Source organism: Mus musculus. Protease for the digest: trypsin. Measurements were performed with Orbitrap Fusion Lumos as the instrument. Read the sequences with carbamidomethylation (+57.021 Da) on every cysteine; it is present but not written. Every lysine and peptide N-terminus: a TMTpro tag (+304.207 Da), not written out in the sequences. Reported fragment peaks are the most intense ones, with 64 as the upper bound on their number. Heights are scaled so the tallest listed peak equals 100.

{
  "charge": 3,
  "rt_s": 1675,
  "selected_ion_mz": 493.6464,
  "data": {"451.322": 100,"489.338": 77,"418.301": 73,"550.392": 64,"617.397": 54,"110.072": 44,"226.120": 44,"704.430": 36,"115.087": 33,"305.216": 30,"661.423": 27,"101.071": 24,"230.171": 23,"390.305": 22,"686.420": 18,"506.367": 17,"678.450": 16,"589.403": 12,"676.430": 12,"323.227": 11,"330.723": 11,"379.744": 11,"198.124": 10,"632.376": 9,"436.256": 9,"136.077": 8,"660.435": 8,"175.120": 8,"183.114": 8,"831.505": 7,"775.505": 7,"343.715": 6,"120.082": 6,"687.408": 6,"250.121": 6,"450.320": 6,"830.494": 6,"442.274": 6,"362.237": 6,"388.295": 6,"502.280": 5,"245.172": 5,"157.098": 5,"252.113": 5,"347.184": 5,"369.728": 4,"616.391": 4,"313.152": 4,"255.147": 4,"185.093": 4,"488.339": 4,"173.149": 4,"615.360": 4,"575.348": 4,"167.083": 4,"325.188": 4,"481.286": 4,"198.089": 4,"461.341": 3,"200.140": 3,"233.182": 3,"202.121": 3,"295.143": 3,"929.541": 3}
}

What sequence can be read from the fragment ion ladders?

A neutral mass of 1477.917 Da follows from the precursor at m/z 493.6464 with charge 3+.

The y series goes from the C-terminus, and its starting value is water plus a proton (19.018):
y1 451.322: +432.304 = K(+304.21)
y2 550.392: +99.070 = V
y3 678.450: +128.058 = Q
y4 775.505: +97.055 = P
From the final y ion to the full peptide (MH+): 703.42 = a gap of unknown composition

In the b series, reading runs from the N-terminus and begins at a proton (1.007):
b1 418.301: +417.294 = L/I with the terminal +304.21
b2 489.338: +71.037 = A
b3 617.397: +128.059 = Q
b4 704.430: +87.033 = S
b6 929.541: +225.111 = possibly P + Q (order not shown)
End of the b ladder to MH+ - H2O: 531.37 = possibly K(+304.21) + V (order not shown)

LAQSPQVK matches; calculated mass 1477.911 Da. The mass differences alone cannot distinguish L from I.

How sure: secure
Fragment matches:
451.322: y1
550.392: y2
678.450: y3
775.505: y4
418.301: b1
489.338: b2
617.397: b3
704.430: b4
929.541: b6
660.435: y3-18
661.423: y3-17
379.744: y4-17^2
686.420: b4-18
687.408: b4-17
390.305: a1
461.341: a2
589.403: a3
676.430: a4
157.098: SP-28 internal
167.083: SP-18 internal
185.093: SP internal
198.124: PQ-28 internal
226.120: PQ internal
295.143: QSP-18 internal
313.152: QSP internal
325.188: PQV internal
101.071: immonium Q
305.216: intact tag